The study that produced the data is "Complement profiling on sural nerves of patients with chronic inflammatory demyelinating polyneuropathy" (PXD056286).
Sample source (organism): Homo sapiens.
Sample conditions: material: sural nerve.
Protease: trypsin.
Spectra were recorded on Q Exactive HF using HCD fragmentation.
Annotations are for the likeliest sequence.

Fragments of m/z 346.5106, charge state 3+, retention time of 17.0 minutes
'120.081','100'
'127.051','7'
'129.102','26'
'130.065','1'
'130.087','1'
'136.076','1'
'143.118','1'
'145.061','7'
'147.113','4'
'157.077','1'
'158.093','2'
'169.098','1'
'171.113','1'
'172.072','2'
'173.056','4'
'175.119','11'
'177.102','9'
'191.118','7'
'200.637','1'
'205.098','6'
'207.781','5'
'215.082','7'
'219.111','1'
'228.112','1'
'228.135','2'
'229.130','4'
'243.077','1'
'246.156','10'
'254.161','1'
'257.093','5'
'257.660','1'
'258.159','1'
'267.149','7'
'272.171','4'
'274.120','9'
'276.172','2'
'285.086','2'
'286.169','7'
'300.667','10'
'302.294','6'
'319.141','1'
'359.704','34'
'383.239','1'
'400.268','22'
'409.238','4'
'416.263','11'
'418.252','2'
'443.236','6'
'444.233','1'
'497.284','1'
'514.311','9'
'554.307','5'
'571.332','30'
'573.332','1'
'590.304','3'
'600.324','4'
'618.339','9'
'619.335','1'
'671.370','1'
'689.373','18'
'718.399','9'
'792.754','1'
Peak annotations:
* 120.081 = immonium F
* 129.102 = y(1)-H2O
* 130.087 = y(1)-NH3
* 145.061 = a(2)
* 147.113 = y(1)
* 172.072 = GN internal
* 173.056 = b(2)
* 177.102 = GF-CO internal
* 200.637 = y(3)^2
* 205.098 = GF internal
* 254.161 = PR internal
* 257.660 = y(4)^2
* 286.169 = y(5)^2
* 319.141 = FGN internal
* 359.704 = y(6)^2
* 383.239 = y(3)-NH3
* 400.268 = y(3)
* 497.284 = y(4)-NH3
* 514.311 = y(4)
* 554.307 = y(5)-NH3
* 571.332 = y(5)
* 718.399 = y(6)
Proposed sequence: DGFFGNPRK (firm, 99%)
Mods: none
Molecular formula: C47H68N14O13
Error: +0.9 ppm
Explained intensity: 62%
Bond coverage: 6 of 8
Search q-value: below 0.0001
Order taken from the database: D1-G2, P7-R8